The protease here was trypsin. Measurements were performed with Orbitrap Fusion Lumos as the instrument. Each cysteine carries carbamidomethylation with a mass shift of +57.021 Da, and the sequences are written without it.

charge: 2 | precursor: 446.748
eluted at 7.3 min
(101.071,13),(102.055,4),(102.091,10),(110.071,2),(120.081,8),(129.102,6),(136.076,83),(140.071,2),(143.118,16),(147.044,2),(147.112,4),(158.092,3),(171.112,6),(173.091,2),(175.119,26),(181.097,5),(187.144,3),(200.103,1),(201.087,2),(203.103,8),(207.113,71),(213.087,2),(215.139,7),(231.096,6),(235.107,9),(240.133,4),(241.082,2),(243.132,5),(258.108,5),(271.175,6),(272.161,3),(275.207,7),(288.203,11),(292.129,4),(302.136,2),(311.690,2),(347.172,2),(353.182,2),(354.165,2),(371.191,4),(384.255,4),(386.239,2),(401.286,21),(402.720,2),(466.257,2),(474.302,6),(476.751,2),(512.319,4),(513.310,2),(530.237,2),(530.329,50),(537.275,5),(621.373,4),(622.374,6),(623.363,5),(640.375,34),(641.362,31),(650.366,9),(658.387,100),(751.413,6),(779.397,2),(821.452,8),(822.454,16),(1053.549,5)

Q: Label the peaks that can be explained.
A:
* 101.071 = imm. Q
* 102.055 = imm. E
* 136.076 = imm. Y
* 158.092 = y1-NH3
* 175.119 = y1
* 207.113 = a2
* 215.139 = internal EL-CO
* 235.107 = b2
* 243.132 = internal EL
* 258.108 = internal QE
* 271.175 = y2-NH3
* 288.203 = y2
* 292.129 = internal YQ
* 353.182 = internal QEL-H2O
* 371.191 = internal QEL
* 401.286 = y3
* 402.720 = y6-NH3++
* 512.319 = y4-H2O
* 530.329 = y4
* 640.375 = y5-H2O
* 641.362 = y5-NH3
* 658.387 = y5
* 821.452 = y6

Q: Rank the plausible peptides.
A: AYQELLR
Confidence: 0.99

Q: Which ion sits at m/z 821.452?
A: m/z 821.452 is y6: the last 6 residues (YQELLR), charge 1+.

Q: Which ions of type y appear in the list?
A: y1, y2, y3, y4, y5 and y6.

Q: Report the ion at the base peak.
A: Ion y5 is the peak at m/z 658.387: the last 5 residues (QELLR), charge 1+.

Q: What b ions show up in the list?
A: b2.